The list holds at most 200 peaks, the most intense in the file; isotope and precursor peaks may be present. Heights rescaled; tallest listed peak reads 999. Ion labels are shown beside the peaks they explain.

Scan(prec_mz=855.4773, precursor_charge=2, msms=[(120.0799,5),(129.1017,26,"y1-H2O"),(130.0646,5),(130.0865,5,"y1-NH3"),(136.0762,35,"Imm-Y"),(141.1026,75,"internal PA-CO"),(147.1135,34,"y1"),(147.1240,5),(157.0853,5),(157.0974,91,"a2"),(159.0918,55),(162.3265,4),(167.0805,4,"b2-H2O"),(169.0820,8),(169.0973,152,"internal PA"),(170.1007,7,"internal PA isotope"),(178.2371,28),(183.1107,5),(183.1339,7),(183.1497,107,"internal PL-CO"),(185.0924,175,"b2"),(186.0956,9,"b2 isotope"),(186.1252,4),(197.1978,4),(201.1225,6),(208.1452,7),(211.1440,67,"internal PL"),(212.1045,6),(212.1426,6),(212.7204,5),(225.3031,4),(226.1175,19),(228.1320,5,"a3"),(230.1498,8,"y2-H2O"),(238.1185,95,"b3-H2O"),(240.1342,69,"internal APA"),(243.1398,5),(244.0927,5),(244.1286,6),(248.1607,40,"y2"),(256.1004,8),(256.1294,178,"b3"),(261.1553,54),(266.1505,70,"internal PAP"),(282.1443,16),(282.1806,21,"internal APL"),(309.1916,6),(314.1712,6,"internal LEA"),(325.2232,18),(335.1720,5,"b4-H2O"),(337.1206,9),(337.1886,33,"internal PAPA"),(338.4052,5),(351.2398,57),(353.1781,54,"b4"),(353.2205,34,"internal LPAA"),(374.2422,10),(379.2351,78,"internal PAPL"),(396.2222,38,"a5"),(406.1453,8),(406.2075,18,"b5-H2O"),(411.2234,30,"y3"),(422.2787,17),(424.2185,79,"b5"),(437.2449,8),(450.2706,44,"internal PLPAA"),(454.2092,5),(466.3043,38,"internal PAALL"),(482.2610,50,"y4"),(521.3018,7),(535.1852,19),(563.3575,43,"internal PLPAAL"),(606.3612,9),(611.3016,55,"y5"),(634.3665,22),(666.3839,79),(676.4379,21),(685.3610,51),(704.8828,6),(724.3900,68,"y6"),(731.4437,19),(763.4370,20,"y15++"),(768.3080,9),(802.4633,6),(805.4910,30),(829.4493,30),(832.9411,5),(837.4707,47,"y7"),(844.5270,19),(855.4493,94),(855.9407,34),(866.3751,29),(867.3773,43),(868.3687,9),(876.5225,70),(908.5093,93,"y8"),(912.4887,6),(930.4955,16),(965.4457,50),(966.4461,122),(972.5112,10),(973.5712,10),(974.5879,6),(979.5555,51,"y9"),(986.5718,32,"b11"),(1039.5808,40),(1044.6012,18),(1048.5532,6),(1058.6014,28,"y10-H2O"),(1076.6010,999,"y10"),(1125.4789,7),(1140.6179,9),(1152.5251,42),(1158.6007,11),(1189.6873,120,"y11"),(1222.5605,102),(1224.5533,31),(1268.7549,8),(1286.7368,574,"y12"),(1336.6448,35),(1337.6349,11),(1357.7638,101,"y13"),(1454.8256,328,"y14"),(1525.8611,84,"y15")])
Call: SPAPAPLPAALLEAYTK (almost certain)
Modifications: none
Formula: C80H128N18O23
Theoretical neutral mass: 1708.9400 Da
Intensity explained: 74%
Protein match: Nuclear pore protein (LOC113493212, A0A7E5VEY7)
Residues: 679-695
Organism: Trichoplusia ni
Neutral mass: 1708.940 Da
Residues the ladder does not order: S1-P2

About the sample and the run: The study covers Spodoptera frugiperda and Trichoplusia ni. Sample details: strain: High Five; material: cells; extract: tryptic peptides, high pH reversed-phase prefractionated; method: MaxQuant Andromeda peak list, HCD FTMS. The protease here was trypsin. Processing: isotope clusters collapsed and converted to charge 1; other peaks left as measured.